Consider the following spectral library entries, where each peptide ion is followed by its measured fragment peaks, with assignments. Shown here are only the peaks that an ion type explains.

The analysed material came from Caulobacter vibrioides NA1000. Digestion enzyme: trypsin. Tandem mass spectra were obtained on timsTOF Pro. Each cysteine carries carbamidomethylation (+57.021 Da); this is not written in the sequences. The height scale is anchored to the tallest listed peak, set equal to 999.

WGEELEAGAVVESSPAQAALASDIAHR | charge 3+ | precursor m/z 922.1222
(611.327, 45) "y5"
(704.372, 42) "y14^2"
(726.313, 38) "b6-H2O"
(769.396, 155) "y7"
(882.486, 85) "y8"
(953.516, 46) "y9"
(1024.558, 96) "y10"
(1132.102, 42) "y23^2"
(1141.569, 41) "b11"
(1320.691, 153) "y13"
(1623.815, 101) "y16"
(1722.885, 183) "y17"
(1821.951, 148) "y18"
(1950.008, 169) "y20"
(2021.043, 237) "y21"
(2392.210, 55) "y24"
(2764.362, 999) "precursor"
Probability correct: 0.99

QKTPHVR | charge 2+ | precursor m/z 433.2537
(239.146, 30) "b2-H2O"
(257.162, 29) "b2"
(274.186, 37) "y2"
(337.195, 23) "b6-H2O^2"
(341.178, 134) "b3-NH3"
(394.218, 69) "y3-NH3"
(411.245, 206) "y3"
(508.298, 999) "y4"
(591.333, 90) "y5-H2O"
(609.344, 749) "y5"
(737.447, 67) "y6"
Probability correct: 0.99

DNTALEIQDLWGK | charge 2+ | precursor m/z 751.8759
(230.077, 194) "b2"
(303.128, 101) "a3"
(313.113, 453) "b3-H2O"
(331.124, 375) "b3"
(384.150, 533) "b4-H2O"
(385.135, 223) "b4-NH3"
(390.215, 354) "y3"
(402.161, 446) "b4"
(415.221, 60) "internal-TALE"
(486.218, 59) "internal-EIQD"
(487.249, 85) "a5"
(497.235, 186) "b5-H2O"
(498.220, 161) "b5-NH3"
(503.297, 199) "y4"
(515.244, 304) "b5"
(618.325, 448) "y5"
(628.337, 110) "y11-H2O^2"
(644.289, 282) "b6"
(728.373, 63) "y6-H2O"
(729.352, 126) "y6-NH3"
(746.381, 612) "y6"
(757.371, 129) "b7"
(859.467, 758) "y7"
(970.504, 65) "y8-H2O"
(988.509, 999) "y8"
(1000.452, 73) "b9"
(1101.594, 775) "y9"
(1113.536, 56) "b10"
(1172.631, 323) "y10"
(1255.664, 204) "y11-H2O"
(1273.680, 103) "y11"
(1274.681, 161) "y11+i"
Probability correct: 0.99